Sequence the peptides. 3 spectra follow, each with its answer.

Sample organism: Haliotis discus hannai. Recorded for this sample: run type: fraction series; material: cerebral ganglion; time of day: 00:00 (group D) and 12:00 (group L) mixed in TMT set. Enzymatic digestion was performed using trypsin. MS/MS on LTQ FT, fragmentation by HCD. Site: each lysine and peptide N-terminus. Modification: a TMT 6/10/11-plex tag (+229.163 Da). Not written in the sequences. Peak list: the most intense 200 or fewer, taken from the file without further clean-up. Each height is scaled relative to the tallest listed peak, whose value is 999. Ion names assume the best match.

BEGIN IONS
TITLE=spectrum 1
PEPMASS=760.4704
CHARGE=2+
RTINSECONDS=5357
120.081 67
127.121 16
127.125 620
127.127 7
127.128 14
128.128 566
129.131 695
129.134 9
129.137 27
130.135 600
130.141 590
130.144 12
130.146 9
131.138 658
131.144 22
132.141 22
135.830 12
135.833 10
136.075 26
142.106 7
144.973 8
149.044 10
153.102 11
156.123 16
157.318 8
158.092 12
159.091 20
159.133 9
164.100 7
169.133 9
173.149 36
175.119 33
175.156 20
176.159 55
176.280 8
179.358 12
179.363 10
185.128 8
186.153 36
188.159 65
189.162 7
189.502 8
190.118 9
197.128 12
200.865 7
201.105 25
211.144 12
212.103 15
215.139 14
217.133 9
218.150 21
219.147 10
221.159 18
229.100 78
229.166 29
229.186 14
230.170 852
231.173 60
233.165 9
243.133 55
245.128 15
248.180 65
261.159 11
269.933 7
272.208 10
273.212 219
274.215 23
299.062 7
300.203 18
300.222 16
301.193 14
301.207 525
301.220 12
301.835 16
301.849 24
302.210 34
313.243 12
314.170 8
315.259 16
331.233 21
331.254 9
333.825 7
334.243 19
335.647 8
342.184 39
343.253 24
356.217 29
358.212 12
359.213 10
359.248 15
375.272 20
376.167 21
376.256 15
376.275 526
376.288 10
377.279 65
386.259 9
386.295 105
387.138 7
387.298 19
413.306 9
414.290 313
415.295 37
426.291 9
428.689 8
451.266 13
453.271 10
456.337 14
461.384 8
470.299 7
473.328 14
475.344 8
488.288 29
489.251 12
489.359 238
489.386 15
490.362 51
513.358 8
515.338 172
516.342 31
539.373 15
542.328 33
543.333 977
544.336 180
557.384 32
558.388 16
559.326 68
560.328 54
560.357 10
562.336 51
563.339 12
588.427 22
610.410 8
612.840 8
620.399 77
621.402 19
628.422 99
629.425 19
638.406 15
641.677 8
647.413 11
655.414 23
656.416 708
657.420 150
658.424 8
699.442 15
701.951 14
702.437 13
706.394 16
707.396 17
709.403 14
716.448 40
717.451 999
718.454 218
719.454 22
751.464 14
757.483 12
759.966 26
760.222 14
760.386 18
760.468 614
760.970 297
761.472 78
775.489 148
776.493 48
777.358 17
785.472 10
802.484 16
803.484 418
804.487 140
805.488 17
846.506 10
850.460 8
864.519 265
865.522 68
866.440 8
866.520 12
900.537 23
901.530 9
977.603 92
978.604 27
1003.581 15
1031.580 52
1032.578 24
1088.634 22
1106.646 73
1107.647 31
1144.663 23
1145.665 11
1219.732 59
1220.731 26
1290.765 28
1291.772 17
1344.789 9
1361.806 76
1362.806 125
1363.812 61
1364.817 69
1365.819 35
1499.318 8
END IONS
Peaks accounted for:
ion	m/z
y1	376.275
y2	489.359
y3	620.399
y4	717.451
y5	864.519
y6	977.603
y7	1106.646
y8	1219.732
b1	301.207
b2	414.290
b3	543.333
b4	656.416
b5	803.484
b6	900.537
b7	1031.580
b8	1144.663
y1-NH3	359.248
y4-H2O	699.442
y7-H2O	1088.634
b4-H2O	638.406
b5-H2O	785.472
a1	273.212
a2	386.295
a3	515.338
a4	628.422
a5	775.489
a7	1003.581
precursor-H2O^2	751.464
precursor^2	760.468
internal PM-CO	201.105
internal LE-CO	215.139
internal FP-CO	217.133
internal PM	229.100
internal LF-CO	233.165
internal LE	243.133
internal FP	245.128
internal LF	261.159
internal PML	342.184
internal LEL	356.217
internal LFP	358.212
internal FPM	376.167
internal LFPM	489.251
F immonium	120.081
intact tag	230.170
reporter	127.121
reporter	127.125
reporter	127.127
reporter	127.128
reporter	128.128
reporter	129.131
reporter	129.134
reporter	129.137
reporter	130.135
reporter	130.141
reporter	130.144
reporter	130.146
reporter	131.138
reporter	131.144
reporter isotope	132.141
intact tag isotope	231.173
a1 isotope	274.215
y1 isotope	377.279
a2 isotope	387.298
b2 isotope	415.295
y2 isotope	490.362
a3 isotope	516.342
b3 isotope	544.336
y3 isotope	621.402
a4 isotope	629.425
b4 isotope	657.420
b4 2nd isotope	658.424
y4 isotope	718.454
y4 2nd isotope	719.454
precursor^2 isotope	760.970
precursor^2 2nd isotope	761.472
a5 isotope	776.493
b5 isotope	804.487
b5 2nd isotope	805.488
y5 isotope	865.522
y5 2nd isotope	866.520
y6 isotope	978.604
b7 isotope	1032.578
y7 isotope	1107.647
b8 isotope	1145.665
y8 isotope	1220.731
Best match: ALELFPMLK (confidence 99%)
Calculated mass: 1518.9250 Da
Source protein: Glycerol-3-phosphate dehydrogenase (Gpdm, A0A4Y1XTC0)
Position in protein: 201-209
Neutral mass: 1518.926 Da
Order not shown by the fragments: none

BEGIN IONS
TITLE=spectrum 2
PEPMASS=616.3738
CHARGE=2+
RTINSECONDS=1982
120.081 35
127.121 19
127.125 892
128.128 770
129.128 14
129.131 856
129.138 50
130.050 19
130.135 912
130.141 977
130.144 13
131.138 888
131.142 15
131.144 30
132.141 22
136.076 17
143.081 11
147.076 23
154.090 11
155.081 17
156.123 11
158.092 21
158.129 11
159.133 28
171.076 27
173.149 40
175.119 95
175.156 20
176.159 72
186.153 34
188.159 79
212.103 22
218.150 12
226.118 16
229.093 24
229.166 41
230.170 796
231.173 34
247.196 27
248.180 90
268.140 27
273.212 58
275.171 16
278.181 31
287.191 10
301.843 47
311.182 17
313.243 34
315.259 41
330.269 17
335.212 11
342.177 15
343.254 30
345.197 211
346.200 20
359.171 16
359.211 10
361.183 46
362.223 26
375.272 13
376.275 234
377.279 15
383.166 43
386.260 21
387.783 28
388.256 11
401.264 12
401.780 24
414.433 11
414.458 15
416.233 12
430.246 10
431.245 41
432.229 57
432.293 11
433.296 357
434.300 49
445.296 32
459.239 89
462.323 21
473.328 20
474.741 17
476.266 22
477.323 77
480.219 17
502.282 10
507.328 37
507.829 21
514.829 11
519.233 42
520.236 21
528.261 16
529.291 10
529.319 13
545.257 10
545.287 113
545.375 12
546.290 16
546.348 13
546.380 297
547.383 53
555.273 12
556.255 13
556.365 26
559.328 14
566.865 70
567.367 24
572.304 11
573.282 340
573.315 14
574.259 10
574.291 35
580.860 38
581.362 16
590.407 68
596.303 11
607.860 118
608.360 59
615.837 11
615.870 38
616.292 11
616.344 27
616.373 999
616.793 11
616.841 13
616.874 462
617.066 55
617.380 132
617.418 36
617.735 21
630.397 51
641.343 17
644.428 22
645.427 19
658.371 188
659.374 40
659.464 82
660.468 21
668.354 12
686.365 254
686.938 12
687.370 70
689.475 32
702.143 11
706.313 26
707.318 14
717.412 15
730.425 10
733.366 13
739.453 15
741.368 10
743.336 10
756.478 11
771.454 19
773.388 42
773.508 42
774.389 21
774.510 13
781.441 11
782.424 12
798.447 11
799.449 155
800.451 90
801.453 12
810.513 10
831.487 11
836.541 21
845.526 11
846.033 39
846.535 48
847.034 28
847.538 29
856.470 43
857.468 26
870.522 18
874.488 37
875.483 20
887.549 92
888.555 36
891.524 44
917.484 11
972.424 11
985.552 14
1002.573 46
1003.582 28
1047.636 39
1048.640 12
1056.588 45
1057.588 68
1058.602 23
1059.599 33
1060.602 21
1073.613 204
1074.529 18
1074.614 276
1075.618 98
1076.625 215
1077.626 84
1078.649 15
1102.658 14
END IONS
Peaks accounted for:
ion	m/z
y1	376.275
y2	433.296
y3	546.380
y4	659.464
y5	773.508
y6	887.549
b1	345.197
b2	459.239
b3	573.282
b4	686.365
b5	799.449
b6	856.470
y5-NH3	756.478
y6-NH3	870.522
b3-H2O	555.273
b3-NH3	556.255
b4-H2O	668.354
b5-H2O	781.441
b5-NH3	782.424
a2	431.245
a3	545.287
a4	658.371
a5	771.454
precursor-NH3^2	607.860
precursor^2	616.373
internal NNI	342.177
intact tag	230.170
reporter	127.121
reporter	127.125
reporter	128.128
reporter	129.128
reporter	129.131
reporter	129.138
reporter	130.135
reporter	130.141
reporter	130.144
reporter	131.138
reporter	131.142
reporter	131.144
reporter isotope	132.141
intact tag isotope	231.173
b1 isotope	346.200
y1 isotope	377.279
y2 isotope	434.300
a3 isotope	546.290
y3 isotope	547.383
b3 isotope	574.291
precursor-NH3^2 isotope	608.360
precursor^2 isotope	616.874
precursor^2 2nd isotope	617.380
a4 isotope	659.374
y4 isotope	660.468
b4 isotope	687.370
y5 isotope	774.510
b5 isotope	800.451
b5 2nd isotope	801.453
b6 isotope	857.468
y6 isotope	888.555
Best match: DNNILGK (confidence 99%)
Calculated mass: 1230.7338 Da
Source protein: Heat shock protein 70 (Q2MJK5)
Position in protein: 451-457
Neutral mass: 1230.733 Da
Order not shown by the fragments: none

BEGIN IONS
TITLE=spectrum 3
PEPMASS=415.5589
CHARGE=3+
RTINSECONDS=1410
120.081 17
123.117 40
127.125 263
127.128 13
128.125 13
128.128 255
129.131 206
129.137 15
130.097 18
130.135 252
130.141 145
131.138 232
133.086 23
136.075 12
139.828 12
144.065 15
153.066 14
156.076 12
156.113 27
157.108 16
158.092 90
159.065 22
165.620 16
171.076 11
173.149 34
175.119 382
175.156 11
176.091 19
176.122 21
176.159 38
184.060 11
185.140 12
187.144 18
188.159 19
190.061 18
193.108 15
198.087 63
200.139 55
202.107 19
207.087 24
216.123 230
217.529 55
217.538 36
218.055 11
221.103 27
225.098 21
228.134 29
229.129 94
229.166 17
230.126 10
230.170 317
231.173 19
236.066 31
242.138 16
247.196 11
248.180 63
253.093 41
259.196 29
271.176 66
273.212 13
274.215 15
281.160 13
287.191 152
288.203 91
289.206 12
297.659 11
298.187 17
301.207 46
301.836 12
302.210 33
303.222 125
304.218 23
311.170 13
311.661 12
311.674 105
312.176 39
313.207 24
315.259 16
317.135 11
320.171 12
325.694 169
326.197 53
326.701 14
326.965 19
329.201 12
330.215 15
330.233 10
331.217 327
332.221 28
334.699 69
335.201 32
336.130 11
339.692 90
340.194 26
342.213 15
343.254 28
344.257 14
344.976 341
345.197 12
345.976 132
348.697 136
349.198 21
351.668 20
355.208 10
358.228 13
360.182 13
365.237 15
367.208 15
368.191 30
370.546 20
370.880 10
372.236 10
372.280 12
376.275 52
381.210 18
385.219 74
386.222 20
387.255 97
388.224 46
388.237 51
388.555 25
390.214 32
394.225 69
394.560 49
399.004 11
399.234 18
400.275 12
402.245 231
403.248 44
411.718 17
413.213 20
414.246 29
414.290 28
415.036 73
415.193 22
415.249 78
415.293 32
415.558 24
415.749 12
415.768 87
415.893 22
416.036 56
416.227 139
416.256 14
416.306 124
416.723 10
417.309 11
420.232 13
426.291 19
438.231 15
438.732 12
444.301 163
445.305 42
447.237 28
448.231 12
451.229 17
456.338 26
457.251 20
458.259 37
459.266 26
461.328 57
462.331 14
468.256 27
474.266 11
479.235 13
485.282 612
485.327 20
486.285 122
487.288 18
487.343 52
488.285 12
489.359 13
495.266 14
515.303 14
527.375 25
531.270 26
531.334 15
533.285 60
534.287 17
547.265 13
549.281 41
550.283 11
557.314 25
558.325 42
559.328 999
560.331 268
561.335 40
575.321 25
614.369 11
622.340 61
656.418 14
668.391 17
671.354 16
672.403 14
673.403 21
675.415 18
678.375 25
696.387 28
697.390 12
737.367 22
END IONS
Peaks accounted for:
ion	m/z
y1	175.119
y2	288.203
y3	402.245
y4	549.281
b1	331.217
b2	444.301
b3	559.328
b4	696.387
b4^2	348.697
b6^2	479.235
y1-H2O	157.108
y1-NH3	158.092
y2-NH3	271.176
y3-NH3	385.219
y4-CH4SO	485.282
y4-H2O	531.270
y5-CH4SO	622.340
y6-CH4SO	737.367
b2-H2O	426.291
b4-H2O	678.375
b4-H2O^2	339.692
b5-H2O^2	413.213
a1	303.222
a3	531.334
a4	668.391
precursor-CH4SO^3	394.225
precursor^3	415.558
internal NL-CO	200.139
internal DH-CO	225.098
internal NL	228.134
internal DH	253.093
intact tag	230.170
reporter	127.125
reporter	127.128
reporter	128.125
reporter	128.128
reporter	129.131
reporter	129.137
reporter	130.135
reporter	130.141
reporter	131.138
y1 isotope	176.122
intact tag isotope	231.173
y2 isotope	289.206
b1 isotope	332.221
b4-H2O^2 isotope	340.194
b4^2 isotope	349.198
y3-NH3 isotope	386.222
precursor-CH4SO^3 isotope	394.560
y3 isotope	403.248
precursor^3 isotope	415.893
b2 isotope	445.305
y4-CH4SO isotope	486.285
y4-CH4SO 2nd isotope	487.288
y4 isotope	550.283
b3 isotope	560.331
b3 2nd isotope	561.335
b4 isotope	697.390
Best match: TLDHM[Oxidation]NLR (confidence 99%)
Calculated mass: 1243.6546 Da
Source protein: Hemocyanin type 1 (A0A7R6RYX0)
Position in protein: 2048-2055
Neutral mass: 1243.655 Da
Order not shown by the fragments: none